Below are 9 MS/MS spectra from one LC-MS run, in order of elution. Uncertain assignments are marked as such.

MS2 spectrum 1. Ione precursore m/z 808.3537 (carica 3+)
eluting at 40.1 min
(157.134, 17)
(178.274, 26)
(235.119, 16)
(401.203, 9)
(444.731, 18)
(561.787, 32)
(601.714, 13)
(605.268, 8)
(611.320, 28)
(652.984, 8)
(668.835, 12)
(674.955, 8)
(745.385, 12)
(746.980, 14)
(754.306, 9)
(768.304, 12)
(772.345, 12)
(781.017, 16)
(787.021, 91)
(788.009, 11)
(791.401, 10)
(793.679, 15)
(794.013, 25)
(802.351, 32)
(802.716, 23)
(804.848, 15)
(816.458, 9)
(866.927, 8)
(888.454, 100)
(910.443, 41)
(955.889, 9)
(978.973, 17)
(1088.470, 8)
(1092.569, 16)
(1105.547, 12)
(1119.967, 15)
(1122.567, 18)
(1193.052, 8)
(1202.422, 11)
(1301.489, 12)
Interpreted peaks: 157.134 = a2, 235.119 = int(PH), 401.203 = b4, 444.731 = y9^2, 561.787 = y11^2, 611.320 = y12^2, 668.835 = y13^2, 746.980 = y21^3, 768.304 = b14^2, 787.021 = precursor-CH4SO^3, 791.401 = y8, 802.351 = precursor-H2O^3, 888.454 = y9, 1105.547 = y11-NH3, 1119.967 = y21^2, 1122.567 = y11, 1202.422 = b11, 1301.489 = b12
Plausible peptides:
1. ALTDLADSM[Oxidation]DDVPHPNASAVSSR and a calcium ion in place of two protons (+37.947 Da), position not fixed by the fragments (low, 40%)

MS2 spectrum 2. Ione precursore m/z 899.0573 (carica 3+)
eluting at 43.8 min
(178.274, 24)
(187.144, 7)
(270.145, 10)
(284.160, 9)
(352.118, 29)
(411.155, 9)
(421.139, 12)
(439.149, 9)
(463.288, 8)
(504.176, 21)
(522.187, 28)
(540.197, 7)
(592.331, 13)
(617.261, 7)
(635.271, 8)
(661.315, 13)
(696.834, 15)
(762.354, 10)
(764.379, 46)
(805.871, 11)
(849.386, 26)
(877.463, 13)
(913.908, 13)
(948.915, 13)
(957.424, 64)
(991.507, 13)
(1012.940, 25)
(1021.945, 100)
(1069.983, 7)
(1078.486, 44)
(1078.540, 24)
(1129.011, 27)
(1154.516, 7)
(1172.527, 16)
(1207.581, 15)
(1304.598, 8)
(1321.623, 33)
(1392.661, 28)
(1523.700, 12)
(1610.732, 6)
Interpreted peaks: 352.118 = b3, 411.155 = a4, 421.139 = b4-H2O, 439.149 = b4, 463.288 = y4, 522.187 = b5-H2O, 540.197 = b5, 592.331 = y5, 635.271 = b6-H2O, 661.315 = y12^2, 696.834 = y13^2, 762.354 = y14^2, 764.379 = y7, 805.871 = y15^2, 849.386 = y16^2, 877.463 = y8, 913.908 = y17^2, 948.915 = y18-NH3^2, 957.424 = y18^2, 991.507 = y9, 1012.940 = y19-H2O^2, 1021.945 = y19^2, 1069.983 = y20-NH3^2, 1078.486 = y20^2, 1078.540 = y10, 1129.011 = y21^2, 1172.527 = y22^2, 1207.581 = y11, 1304.598 = y12-NH3, 1321.623 = y12, 1392.661 = y13, 1523.700 = y14, 1610.732 = y15
Plausible peptides:
1. SC[Trioxidation]LSTIESESSMANESNIGDESTKK (high, 85%)

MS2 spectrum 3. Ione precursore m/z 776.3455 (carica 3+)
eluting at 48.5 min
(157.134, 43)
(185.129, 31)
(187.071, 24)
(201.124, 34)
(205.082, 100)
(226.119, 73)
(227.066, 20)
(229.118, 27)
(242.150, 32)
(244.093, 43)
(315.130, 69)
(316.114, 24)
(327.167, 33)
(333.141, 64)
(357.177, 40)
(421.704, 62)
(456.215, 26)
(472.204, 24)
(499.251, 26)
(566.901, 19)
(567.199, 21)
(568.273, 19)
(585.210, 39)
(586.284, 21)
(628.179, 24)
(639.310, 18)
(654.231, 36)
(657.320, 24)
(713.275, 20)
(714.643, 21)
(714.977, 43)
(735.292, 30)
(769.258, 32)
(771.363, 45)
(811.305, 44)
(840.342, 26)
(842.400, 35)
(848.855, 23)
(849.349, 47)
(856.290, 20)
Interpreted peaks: 157.134 = a2, 185.129 = b2, 187.071 = y2-H2O, 205.082 = y2, 315.130 = y3-H2O, 316.114 = y3-NH3, 327.167 = int(PQT), 333.141 = y3, 357.177 = int(DLQ), 472.204 = int(DLQD), 499.251 = int(PQTTA), 586.284 = int(PQTTAS), 657.320 = y6-NH3, 714.977 = y21^3
Plausible peptides:
1. LAPQTTASANASAQDSDIDLQDA + an aluminium ion in place of three protons (+23.958 Da) (site open) (low, 40%)

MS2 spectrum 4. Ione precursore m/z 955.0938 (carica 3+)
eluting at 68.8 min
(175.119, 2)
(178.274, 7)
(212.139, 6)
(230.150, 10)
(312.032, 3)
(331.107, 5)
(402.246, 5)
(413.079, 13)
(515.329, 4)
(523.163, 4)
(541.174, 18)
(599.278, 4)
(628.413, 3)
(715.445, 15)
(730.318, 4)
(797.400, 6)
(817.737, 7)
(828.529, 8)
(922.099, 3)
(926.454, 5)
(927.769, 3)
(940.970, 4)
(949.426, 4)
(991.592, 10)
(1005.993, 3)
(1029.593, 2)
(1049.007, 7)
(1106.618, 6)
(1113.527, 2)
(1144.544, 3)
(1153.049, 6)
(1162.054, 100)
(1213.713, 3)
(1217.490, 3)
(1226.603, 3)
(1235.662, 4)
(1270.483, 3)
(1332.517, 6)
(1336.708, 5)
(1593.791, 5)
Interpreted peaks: 175.119 = y1, 212.139 = int(TK-H2O), 230.150 = int(TK), 312.032 = b2, 402.246 = y3, 413.079 = b3, 515.329 = y4, 523.163 = b4-H2O, 541.174 = b4, 599.278 = int(PESER), 628.413 = y5, 715.445 = y6, 730.318 = int(PESERM), 797.400 = y13^2, 817.737 = y20^3, 828.529 = y7, 940.970 = y15^2, 949.426 = precursor-NH3^3, 991.592 = y8, 1049.007 = y17^2, 1106.618 = y9, 1113.527 = y18^2, 1153.049 = y19-H2O^2, 1162.054 = y19^2, 1235.662 = y10, 1270.483 = b10, 1336.708 = y11, 1593.791 = y13
Plausible peptides:
1. C[Trioxidation]C[Carbamidomethyl]TKPESERMPC[Carbamidomethyl]TEDYLSLILNR (high, 90%)

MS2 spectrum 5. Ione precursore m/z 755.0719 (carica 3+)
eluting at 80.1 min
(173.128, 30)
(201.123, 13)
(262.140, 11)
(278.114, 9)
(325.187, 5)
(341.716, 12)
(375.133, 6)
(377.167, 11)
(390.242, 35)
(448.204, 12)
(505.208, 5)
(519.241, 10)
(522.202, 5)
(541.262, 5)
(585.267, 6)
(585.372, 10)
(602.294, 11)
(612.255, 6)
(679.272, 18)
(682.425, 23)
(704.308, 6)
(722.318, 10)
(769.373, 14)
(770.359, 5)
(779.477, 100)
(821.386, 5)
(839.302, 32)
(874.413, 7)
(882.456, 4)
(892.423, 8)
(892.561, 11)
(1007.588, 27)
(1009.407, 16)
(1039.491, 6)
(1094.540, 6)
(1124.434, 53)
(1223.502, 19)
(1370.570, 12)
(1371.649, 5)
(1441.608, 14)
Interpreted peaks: 173.128 = int(VT-CO), 201.123 = int(VT), 278.114 = b2, 325.187 = int(PNL), 341.716 = y6^2, 390.242 = y7^2, 585.267 = b5-NH3, 585.372 = y5, 602.294 = b5, 682.425 = y6, 779.477 = y7, 892.561 = y8, 1007.588 = y9, 1371.649 = b12
Plausible peptides:
1. YNPNLPVTEN[Deamidated]IDLPPPLLSR (moderate, 80%)

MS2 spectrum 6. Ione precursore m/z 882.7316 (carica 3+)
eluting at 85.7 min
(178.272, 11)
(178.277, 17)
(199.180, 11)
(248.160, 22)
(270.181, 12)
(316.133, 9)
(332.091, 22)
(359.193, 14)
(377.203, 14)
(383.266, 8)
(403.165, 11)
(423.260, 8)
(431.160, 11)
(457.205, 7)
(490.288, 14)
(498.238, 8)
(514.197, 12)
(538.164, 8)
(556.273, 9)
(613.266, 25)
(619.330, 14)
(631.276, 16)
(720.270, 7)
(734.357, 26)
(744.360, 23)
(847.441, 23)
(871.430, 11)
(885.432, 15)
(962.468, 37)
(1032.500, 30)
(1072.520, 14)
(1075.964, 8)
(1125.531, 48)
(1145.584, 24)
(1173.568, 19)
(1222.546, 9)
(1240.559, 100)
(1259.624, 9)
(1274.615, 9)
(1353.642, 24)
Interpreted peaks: 248.160 = y2, 359.193 = y3-H2O, 377.203 = y3, 457.205 = int(DNNL), 490.288 = y4, 538.164 = b4, 619.330 = y5, 720.270 = b6-H2O, 734.357 = y6, 847.441 = y7, 962.468 = y8, 1125.531 = y9, 1222.546 = y10-H2O, 1240.559 = y10, 1353.642 = y11
Plausible peptides:
1. DC[Carbamidomethyl]M[Dioxidation]VSLIVDNNLDYDLDEIETK (high, 85%)

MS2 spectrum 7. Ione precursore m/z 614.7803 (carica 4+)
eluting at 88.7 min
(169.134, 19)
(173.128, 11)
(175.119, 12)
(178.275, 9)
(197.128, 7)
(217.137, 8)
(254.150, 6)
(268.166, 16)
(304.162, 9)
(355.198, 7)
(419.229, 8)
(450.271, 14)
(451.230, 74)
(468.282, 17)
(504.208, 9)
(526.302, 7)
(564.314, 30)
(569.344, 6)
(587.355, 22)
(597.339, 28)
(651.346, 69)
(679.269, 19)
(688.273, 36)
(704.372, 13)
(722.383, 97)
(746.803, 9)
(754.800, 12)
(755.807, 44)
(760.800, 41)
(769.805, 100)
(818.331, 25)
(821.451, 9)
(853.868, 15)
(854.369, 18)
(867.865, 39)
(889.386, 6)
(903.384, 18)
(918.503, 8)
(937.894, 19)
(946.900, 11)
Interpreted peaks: 175.119 = y1, 217.137 = a2, 268.166 = int(PVA), 304.162 = y2, 355.198 = int(PVAS), 419.229 = int(ASLF), 451.230 = y3, 468.282 = int(PVASL), 564.314 = y4, 651.346 = y5, 704.372 = y6-H2O, 722.383 = y6, 821.451 = y7, 918.503 = y8
Plausible peptides:
1. LMQTEIFEEESYPVASLFER with a calcium ion in place of two protons (+37.947 Da) (unlocalised) (low, 40%)

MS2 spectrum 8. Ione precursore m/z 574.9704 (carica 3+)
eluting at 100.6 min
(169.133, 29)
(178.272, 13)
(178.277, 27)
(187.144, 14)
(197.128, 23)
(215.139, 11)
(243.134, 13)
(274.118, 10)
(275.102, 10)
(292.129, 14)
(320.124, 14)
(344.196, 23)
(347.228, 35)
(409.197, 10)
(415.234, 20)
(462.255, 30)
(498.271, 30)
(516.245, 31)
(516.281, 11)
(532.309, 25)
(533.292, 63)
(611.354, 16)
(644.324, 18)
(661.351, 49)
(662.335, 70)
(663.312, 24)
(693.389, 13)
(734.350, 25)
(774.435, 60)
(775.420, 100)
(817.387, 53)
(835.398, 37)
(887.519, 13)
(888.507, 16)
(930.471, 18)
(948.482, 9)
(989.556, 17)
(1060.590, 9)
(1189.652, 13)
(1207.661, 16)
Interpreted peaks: 169.133 = int(PV-CO), 187.144 = int(TI-CO), 197.128 = int(PV), 215.139 = int(TI), 243.134 = int(IE), 292.129 = a3, 320.124 = b3, 344.196 = int(FPV), 347.228 = y3, 415.234 = int(PVFA), 462.255 = y4, 516.245 = b5, 516.281 = int(PVFAT), 533.292 = y5, 644.324 = y6-H2O, 662.335 = y6, 663.312 = b6, 693.389 = y13-H2O^2, 734.350 = b7, 775.420 = y7, 817.387 = b8-H2O, 835.398 = b8, 888.507 = y8, 930.471 = b9-H2O, 948.482 = b9, 989.556 = y9, 1060.590 = y10, 1189.652 = y11-H2O, 1207.661 = y11
Plausible peptides:
1. N[Deamidated]GFPVFATIIEAN[Deamidated]SIK (very high, 98%)

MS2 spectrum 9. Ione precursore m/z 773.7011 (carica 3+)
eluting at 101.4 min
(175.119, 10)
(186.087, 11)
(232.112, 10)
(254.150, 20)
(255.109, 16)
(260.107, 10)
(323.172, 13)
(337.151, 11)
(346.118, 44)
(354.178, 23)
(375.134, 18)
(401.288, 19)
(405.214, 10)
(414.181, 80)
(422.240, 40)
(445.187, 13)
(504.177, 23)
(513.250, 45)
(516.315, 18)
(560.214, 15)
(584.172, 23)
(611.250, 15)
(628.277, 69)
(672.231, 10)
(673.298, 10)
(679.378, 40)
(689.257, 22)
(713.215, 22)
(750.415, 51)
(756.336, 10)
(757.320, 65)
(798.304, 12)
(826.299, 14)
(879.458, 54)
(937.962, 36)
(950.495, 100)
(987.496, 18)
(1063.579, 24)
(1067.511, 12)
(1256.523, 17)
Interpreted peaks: 175.119 = y1, 186.087 = b2, 232.112 = int(C[Carbamidomethyl]V-CO), 260.107 = int(C[Carbamidomethyl]V), 346.118 = b3, 375.134 = int(C[Carbamidomethyl]VD), 401.288 = y3, 445.187 = b4, 516.315 = y4, 560.214 = b5, 679.378 = y5, 750.415 = y6, 879.458 = y7, 937.962 = y16^2, 950.495 = y8, 987.496 = y17^2, 1063.579 = y9, 1067.511 = y18^2, 1256.523 = b11
Plausible peptides:
1. ANC[Carbamidomethyl]VDEITPSFIAEAYDLLR with a sodium ion in place of a proton (+21.982 Da) (unlocalised) (high, 90%)

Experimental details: The biological source of the sample is Saccharomyces cerevisiae. Recorded for this sample: run type: fraction series; material: purified MCM2-7 double hexamer-Sld3/Sld7 protein complex; treatment: BS3 crosslinking; dose: 5 mM BS3; extract: tryptic peptides, size exclusion enriched crosslinked peptides; fraction: SEC fraction 8. Digestion: trypsin. Mass spectrometer used: Orbitrap Fusion Lumos.